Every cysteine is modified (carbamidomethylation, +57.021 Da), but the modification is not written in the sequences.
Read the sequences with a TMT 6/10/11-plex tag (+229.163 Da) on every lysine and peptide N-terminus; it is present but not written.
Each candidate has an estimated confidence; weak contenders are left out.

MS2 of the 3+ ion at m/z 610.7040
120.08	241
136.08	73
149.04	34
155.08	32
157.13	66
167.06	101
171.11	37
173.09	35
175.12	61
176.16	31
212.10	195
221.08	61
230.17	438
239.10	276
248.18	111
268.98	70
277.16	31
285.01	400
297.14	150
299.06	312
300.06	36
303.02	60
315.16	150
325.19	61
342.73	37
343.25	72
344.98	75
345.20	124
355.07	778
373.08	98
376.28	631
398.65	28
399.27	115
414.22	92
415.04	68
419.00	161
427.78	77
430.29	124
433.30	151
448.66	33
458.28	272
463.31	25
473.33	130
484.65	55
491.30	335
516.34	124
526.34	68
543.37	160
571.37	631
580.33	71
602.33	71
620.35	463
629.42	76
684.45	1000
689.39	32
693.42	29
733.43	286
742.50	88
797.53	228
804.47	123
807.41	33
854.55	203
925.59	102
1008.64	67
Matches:
  DLILLGATAIEDK, 99%
Mods: only the fixed ones | Formula: C77[13C]8H146N16[15N]2O25 | Calculated mass: 1829.0916 Da | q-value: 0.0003 | Neutral mass: 1829.090 Da | Order not shown by the fragments: none
Fragment ions:
* 376.28 = y1
* 491.30 = y2
* 620.35 = y3
* 733.43 = y4
* 804.47 = y5
* 345.20 = b1
* 458.28 = b2
* 571.37 = b3
* 684.45 = b4
* 797.53 = b5
* 854.55 = b6
* 925.59 = b7
* 602.33 = y3-H2O
* 1008.64 = b8-H2O
* 430.29 = a2
* 543.37 = a3
* 155.08 = internal AT-H2O
* 171.11 = internal LG
* 173.09 = internal AT
* 230.17 = whole tag

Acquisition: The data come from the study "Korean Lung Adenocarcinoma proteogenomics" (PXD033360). Sample source (organism): Homo sapiens. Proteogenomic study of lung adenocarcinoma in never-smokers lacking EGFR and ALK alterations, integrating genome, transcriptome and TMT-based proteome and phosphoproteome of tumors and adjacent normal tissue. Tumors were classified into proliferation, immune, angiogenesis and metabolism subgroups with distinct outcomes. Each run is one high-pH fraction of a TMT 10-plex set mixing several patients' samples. Sample conditions: material: lung tissue; clinical group: never-smoker lung adenocarcinoma without EGFR or ALK alteration; extract: tryptic peptides, high-pH reversed-phase fraction, global proteome; fraction: 5. Digestion: trypsin. Data were collected with HCD fragmentation on Q Exactive.